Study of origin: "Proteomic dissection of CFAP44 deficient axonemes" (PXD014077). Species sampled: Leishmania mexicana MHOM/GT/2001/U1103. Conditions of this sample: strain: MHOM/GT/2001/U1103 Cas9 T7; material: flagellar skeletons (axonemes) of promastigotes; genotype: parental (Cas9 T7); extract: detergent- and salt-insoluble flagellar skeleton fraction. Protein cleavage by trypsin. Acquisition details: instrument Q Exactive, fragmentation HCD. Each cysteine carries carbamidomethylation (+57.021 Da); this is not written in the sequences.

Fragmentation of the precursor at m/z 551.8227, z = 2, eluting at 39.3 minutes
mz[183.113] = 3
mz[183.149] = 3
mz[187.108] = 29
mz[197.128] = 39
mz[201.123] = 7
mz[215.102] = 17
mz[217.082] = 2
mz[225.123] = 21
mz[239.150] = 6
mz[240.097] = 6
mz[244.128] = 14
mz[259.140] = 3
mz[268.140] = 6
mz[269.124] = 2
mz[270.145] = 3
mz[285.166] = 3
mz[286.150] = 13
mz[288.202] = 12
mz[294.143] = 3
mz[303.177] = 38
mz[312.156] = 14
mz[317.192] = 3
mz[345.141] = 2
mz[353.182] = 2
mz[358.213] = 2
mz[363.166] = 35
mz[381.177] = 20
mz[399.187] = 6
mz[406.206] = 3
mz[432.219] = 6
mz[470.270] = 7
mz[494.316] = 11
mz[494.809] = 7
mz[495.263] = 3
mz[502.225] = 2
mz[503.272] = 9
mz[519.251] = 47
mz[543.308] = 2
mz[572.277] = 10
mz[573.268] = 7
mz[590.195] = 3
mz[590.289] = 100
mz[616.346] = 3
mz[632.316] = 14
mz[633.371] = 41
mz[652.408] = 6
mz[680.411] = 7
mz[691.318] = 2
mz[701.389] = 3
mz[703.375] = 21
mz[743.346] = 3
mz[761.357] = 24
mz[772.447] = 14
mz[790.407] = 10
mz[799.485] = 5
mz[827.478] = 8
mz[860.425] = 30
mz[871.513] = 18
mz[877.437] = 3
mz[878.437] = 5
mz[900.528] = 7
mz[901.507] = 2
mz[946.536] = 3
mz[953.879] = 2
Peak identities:
y5 633.371
y5(2+) 317.192
y8(2+) +VVR 494.316
b2 +DV 215.102
b4 +VR 470.270
b6 +PI 680.411
b7 +F 827.478
y2-NH3 259.140
y3-NH3 406.206
y5-NH3 616.346
y6-NH3 772.447
y7-NH3 871.513
a2 187.108
a7 799.485
prec-NH3(2+) 543.308
PIF internal 358.213
Peptide: DVVRPIFTR (prob. 95%)
Modifications: none | Calculated mass: 1101.6295 Da | Precursor error: +1.2 ppm | Intensity explained: 23% | Bonds covered: 5 of 8 | Protein: EF-hand domain-containing protein (LMXM_36_2400, E9AT17) | Protein positions: 176-184 | Protein's organism: Leishmania mexicana
Looks chimeric with: SGVVEEWAAR (2+), giving b3 244.128, y4 503.272, y5 632.316, y6 761.357, y7 860.425